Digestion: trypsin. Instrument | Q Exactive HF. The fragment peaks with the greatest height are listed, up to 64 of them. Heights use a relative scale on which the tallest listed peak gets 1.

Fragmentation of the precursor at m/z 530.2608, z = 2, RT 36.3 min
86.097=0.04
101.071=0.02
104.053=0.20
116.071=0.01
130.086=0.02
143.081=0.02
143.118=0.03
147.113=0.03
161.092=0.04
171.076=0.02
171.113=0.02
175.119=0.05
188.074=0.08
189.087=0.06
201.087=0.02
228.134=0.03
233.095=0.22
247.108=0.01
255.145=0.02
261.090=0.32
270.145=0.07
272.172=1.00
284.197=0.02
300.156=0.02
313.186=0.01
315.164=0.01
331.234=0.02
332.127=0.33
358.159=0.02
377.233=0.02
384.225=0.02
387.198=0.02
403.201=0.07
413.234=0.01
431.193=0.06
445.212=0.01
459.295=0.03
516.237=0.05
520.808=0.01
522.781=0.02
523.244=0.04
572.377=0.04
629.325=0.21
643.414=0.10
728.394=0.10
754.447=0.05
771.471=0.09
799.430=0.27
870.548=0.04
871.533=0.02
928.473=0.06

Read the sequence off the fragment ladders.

Precursor at m/z 530.2608 and 2+, hence neutral mass 1058.507 Da.

For the y series, read from the C-terminus and start from water plus a proton (19.018):
y1 175.119: +156.101 = R
y2 272.172: +97.053 = P
y3 387.198: +115.026 = D
y4 516.237: +129.039 = E
y5 629.325: +113.088 = L/I
y6 728.394: +99.069 = V
y7 799.430: +71.036 = A
y8 928.473: +129.043 = E
MH+ - last y ion: 131.04 = M

Reading the b ions from the N-terminus, with a proton (1.007) as the start:
b2 261.090: +260.083 = a gap that fits E + M (order open)
b3 332.127: +71.037 = A
b4 431.193: +99.066 = V

Matched peptide: MEAVLEDPR. Calculated mass: 1058.507 Da. Note that the steps do not separate L from I.

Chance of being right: 99%
Annotated peaks: L/I immonium = 86.097, M immonium = 104.053, AV-CO internal = 143.118, AV internal = 171.113, y1 = 175.119, EA internal = 201.087, a2 = 233.095, y2-NH3 = 255.145, b2 = 261.090, y2 = 272.172, AVL internal = 284.197, EAV internal = 300.156, y5++ = 315.164, b3 = 332.127, LED internal = 358.159, y3 = 387.198, a4 = 403.201, b4 = 431.193, y4 = 516.237, y5 = 629.325, y6 = 728.394, y7 = 799.430, y8 = 928.473